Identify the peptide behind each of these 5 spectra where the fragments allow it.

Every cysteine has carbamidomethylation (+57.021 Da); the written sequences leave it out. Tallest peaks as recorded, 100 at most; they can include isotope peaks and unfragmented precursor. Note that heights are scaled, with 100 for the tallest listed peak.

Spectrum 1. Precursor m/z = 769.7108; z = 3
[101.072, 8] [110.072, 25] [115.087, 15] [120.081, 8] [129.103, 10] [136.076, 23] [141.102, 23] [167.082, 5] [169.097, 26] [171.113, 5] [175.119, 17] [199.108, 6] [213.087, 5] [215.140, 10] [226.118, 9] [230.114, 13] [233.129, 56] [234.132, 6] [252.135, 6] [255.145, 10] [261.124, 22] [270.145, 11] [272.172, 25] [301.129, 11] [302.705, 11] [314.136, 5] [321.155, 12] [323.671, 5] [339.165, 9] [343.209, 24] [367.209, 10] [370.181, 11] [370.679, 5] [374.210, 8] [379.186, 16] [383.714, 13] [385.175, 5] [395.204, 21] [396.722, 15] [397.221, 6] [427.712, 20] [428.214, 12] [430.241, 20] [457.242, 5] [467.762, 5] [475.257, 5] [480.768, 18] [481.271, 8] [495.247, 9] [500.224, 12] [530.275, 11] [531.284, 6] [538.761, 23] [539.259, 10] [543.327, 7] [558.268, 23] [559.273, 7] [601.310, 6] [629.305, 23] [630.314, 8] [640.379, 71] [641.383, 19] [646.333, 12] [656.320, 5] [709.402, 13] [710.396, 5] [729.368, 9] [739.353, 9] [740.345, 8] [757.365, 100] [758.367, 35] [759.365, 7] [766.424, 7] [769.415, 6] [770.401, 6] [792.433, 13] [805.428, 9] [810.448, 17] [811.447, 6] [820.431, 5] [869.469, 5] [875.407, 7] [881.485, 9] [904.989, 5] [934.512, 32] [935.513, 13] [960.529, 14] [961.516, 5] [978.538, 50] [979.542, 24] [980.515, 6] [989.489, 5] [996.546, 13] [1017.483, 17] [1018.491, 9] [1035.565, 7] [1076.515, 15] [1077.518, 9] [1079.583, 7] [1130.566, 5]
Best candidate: TGVHYAQPYLTPATS(ph)PLSAPR (98%)
PTMs: phosphorylation on S15
Monoisotopic mass: 2306.1096 Da
Neutral mass: 2306.111 Da
Order not fixed by the main ion series: T1-H4, P12-S15
Assignments: 101.072 = immonium Q, 110.072 = immonium H, 136.076 = immonium Y, 141.102 = int. PA-CO, 169.097 = int. PA, 171.113 = int. TP-CO, 175.119 = y1, 199.108 = int. TP, 215.140 = int. LT, 226.118 = int. QP, 233.129 = int. PY-CO, 234.132 = int. PY-CO M+1, 252.135 = int. TPA-H2O, 255.145 = y2-NH3, 261.124 = int. PY, 270.145 = int. TPA, 272.172 = y2, 301.129 = int. HY, 343.209 = y3, 367.209 = a4, 370.181 = b7-H2O²⁺, 370.679 = b7-H2O²⁺ M+1, 374.210 = int. PYL, 379.186 = b7²⁺, 395.204 = b4, 427.712 = b8²⁺, 428.214 = b8²⁺ M+1, 430.241 = y4, 475.257 = int. PYLT, 500.224 = int. HYAQ, 530.275 = a5, 538.761 = y10²⁺, 539.259 = y10²⁺ M+1, 543.327 = y5, 558.268 = b5, 559.273 = b5 M+1, 601.310 = a6, 629.305 = b6, 630.314 = b6 M+1, 640.379 = y6, 641.383 = y6 M+1, 656.320 = b12-NH3²⁺, 709.402 = y7-H3PO4, 729.368 = a7, 739.353 = b7-H2O, 757.365 = b7, 758.367 = b7 M+1, 759.365 = b7 M+2, 810.448 = y8-H3PO4, 811.447 = y8-H3PO4 M+1, 881.485 = y9-H3PO4, 978.538 = y10-H3PO4, 979.542 = y10-H3PO4 M+1, 989.489 = a9, 1017.483 = b9, 1018.491 = b9 M+1, 1076.515 = y10, 1077.518 = y10 M+1, 1079.583 = y11-H3PO4, 1130.566 = b10

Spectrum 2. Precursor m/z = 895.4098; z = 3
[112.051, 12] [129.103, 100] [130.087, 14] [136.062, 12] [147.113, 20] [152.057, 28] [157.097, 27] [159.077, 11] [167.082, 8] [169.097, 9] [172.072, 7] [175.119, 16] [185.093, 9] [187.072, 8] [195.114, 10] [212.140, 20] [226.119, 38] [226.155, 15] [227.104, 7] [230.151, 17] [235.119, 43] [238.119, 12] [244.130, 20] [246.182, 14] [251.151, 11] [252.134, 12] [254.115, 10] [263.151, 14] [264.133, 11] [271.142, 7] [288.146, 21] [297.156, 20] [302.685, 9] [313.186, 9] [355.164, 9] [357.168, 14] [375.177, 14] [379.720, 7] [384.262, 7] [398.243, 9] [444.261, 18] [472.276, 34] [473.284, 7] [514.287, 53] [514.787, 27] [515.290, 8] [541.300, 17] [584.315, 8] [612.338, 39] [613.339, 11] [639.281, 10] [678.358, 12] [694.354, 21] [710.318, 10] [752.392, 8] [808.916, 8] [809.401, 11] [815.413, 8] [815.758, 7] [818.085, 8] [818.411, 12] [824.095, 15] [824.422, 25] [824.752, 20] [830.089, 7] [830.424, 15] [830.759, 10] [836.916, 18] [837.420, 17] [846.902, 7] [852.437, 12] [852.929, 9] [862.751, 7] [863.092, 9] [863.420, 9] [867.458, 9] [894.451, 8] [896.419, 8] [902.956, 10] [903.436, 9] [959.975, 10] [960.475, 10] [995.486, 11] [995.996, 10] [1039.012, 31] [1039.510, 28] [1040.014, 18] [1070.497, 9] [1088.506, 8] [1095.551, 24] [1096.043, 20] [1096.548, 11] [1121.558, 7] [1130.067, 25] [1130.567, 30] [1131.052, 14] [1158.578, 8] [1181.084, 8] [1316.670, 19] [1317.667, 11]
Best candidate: KTS(ph)ISANTSNFSTAS(ph)PATASRPATR (90%)
PTMs: phosphorylation on S3 and phosphorylation on S15
Monoisotopic mass: 2683.2004 Da
Neutral mass: 2683.208 Da
Order not fixed by the main ion series: K1-T2, S3-T13, A14-S15, P16-T18, A19-R21, P22-T24
Assignments: 175.119 = y1, 212.140 = b2-H2O, 226.119 = int. ATA-H2O, 230.151 = b2, 244.130 = int. ATA, 379.720 = y7²⁺, 444.261 = y4, 514.287 = y10²⁺, 514.787 = y10²⁺ M+1, 515.290 = y10²⁺ M+2, 584.315 = y12-H3PO4²⁺, 678.358 = y14-H3PO4²⁺, 710.318 = b13²⁺, 808.916 = y16-H3PO4²⁺, 852.437 = y17-H3PO4²⁺, 862.751 = prec-H3PO4³⁺, 863.092 = prec-H3PO4³⁺ M+1, 863.420 = prec-H3PO4³⁺ M+2, 902.956 = y18-H3PO4²⁺, 959.975 = y19-H3PO4²⁺, 960.475 = y19-H3PO4²⁺ M+1, 995.486 = y20-H3PO4²⁺, 995.996 = y20-H3PO4²⁺ M+1, 1039.012 = y21-H3PO4²⁺, 1039.510 = y21-H3PO4²⁺ M+1, 1040.014 = y21-H3PO4²⁺ M+2, 1095.551 = y22-H3PO4²⁺, 1096.043 = y22-H3PO4²⁺ M+1, 1096.548 = y22-H3PO4²⁺ M+2

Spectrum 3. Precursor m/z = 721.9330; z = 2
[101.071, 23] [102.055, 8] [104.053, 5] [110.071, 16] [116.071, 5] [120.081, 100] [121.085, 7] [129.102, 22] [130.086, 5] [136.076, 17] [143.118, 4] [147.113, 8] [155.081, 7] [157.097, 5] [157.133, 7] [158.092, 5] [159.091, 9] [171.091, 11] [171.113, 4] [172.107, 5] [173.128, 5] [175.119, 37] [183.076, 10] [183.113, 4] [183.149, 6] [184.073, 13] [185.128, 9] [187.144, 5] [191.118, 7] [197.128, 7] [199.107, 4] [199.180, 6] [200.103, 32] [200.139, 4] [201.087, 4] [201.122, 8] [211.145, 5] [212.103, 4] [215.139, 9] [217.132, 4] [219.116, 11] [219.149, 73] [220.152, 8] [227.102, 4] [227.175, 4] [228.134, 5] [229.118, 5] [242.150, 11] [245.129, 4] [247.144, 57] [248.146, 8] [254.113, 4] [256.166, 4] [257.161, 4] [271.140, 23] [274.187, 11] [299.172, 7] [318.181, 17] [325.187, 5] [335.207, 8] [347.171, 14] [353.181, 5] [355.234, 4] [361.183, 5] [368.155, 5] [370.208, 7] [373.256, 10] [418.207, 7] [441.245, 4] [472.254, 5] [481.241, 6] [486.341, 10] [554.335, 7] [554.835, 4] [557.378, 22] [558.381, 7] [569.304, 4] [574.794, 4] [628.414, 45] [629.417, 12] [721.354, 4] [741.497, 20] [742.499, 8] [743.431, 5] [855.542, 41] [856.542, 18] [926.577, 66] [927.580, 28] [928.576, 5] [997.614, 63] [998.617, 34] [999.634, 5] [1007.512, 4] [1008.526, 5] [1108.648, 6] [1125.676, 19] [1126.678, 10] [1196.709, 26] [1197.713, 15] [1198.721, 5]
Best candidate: VFAQAANLAALVVR (90%)
PTMs: none
Monoisotopic mass: 1441.8405 Da
Neutral mass: 1441.851 Da
Order not fixed by the main ion series: V1-F2
Assignments: 101.071 = immonium Q, 120.081 = immonium F, 121.085 = immonium F M+1, 157.133 = int. LA-CO, 158.092 = y1-NH3, 172.107 = int. AQ-CO, 175.119 = y1, 185.128 = int. LA, 200.103 = int. AQ, 200.139 = int. NL-CO, 219.149 = a2, 220.152 = a2 M+1, 228.134 = int. NL, 247.144 = b2, 248.146 = b2 M+1, 256.166 = int. LAA, 257.161 = y2-NH3, 271.140 = int. AQA, 274.187 = y2, 299.172 = int. ANL, 318.181 = b3, 347.171 = int. FAQ, 355.234 = int. AALV, 370.208 = int. AANL, 373.256 = y3, 418.207 = int. FAQA, 486.341 = y4, 557.378 = y5, 558.381 = y5 M+1, 628.414 = y6, 629.417 = y6 M+1, 741.497 = y7, 742.499 = y7 M+1, 855.542 = y8, 856.542 = y8 M+1, 926.577 = y9, 927.580 = y9 M+1, 928.576 = y9 M+2, 997.614 = y10, 998.617 = y10 M+1, 1108.648 = y11-NH3, 1125.676 = y11, 1126.678 = y11 M+1, 1196.709 = y12, 1197.713 = y12 M+1, 1198.721 = y12 M+2

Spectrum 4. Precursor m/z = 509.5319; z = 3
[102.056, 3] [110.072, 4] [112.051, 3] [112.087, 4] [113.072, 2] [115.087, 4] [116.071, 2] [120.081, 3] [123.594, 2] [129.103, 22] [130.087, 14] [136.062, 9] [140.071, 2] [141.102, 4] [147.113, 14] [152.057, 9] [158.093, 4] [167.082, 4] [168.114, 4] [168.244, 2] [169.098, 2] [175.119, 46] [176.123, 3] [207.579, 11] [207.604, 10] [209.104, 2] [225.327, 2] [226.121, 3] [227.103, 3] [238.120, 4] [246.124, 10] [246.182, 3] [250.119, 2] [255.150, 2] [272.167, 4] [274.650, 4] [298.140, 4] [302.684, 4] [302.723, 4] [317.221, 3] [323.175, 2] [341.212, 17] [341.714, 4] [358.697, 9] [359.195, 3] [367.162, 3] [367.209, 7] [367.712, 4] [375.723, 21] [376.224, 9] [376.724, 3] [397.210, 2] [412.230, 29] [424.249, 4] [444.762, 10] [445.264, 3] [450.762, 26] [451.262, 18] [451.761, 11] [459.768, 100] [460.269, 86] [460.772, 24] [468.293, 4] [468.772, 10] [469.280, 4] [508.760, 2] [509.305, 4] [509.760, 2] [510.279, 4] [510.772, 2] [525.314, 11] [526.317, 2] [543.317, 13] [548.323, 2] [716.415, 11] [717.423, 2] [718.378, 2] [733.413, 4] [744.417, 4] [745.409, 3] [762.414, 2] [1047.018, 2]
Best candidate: GSFDKS(ph)S(ph)DPEAVK (45%); GS(ph)FDKSS(ph)DPEAVK (25%); GS(ph)FDKS(ph)SDPEAVK (20%)
The peaks do not settle the modification site.
Neutral mass: 1525.574 Da
Assignments, taking the likeliest candidate: 102.056 = immonium E, 120.081 = immonium F, 123.594 = y2²⁺, 129.103 = y1-H2O, 130.087 = y1-NH3, 147.113 = y1, 246.182 = y2, 317.221 = y3, 525.314 = y5-H2O, 526.317 = y5-H2O M+1, 543.317 = y5

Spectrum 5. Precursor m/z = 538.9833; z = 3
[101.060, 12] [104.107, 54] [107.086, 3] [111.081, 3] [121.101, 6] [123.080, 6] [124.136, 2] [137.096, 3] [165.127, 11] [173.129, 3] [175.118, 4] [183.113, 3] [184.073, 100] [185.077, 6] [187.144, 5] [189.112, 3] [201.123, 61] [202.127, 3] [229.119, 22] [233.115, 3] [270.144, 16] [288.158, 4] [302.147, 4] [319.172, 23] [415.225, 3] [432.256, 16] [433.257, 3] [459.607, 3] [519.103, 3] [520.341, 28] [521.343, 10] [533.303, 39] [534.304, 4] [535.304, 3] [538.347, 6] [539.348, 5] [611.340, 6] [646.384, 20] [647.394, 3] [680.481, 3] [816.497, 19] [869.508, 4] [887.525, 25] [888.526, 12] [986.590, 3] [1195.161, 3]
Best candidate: DLISSLVAGLLTIGSR (99%)
PTMs: none
Monoisotopic mass: 1613.9352 Da
Neutral mass: 1613.928 Da
Order not fixed by the main ion series: D1-L2, I3-L6, G9-L10, G14-S15
Assignments: 175.118 = y1, 201.123 = a2, 202.127 = a2 M+1, 229.119 = b2, 302.147 = y3-NH3, 319.172 = y3, 415.225 = y4-NH3, 432.256 = y4, 433.257 = y4 M+1, 533.303 = y5, 534.304 = y5 M+1, 535.304 = y5 M+2, 611.340 = b6-H2O, 646.384 = y6, 816.497 = y8, 869.508 = y9-H2O, 887.525 = y9, 888.526 = y9 M+1, 986.590 = y10

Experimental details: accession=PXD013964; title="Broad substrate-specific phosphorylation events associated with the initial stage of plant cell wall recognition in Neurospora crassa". The sample originates from Neurospora crassa. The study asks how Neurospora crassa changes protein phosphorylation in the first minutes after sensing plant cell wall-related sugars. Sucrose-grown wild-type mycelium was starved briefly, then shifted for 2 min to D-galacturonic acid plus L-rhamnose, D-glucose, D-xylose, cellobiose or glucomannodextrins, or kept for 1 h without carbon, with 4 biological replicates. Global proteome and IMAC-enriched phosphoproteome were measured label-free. Protein digestion was performed with trypsin. Acquisition instrument: Q Exactive.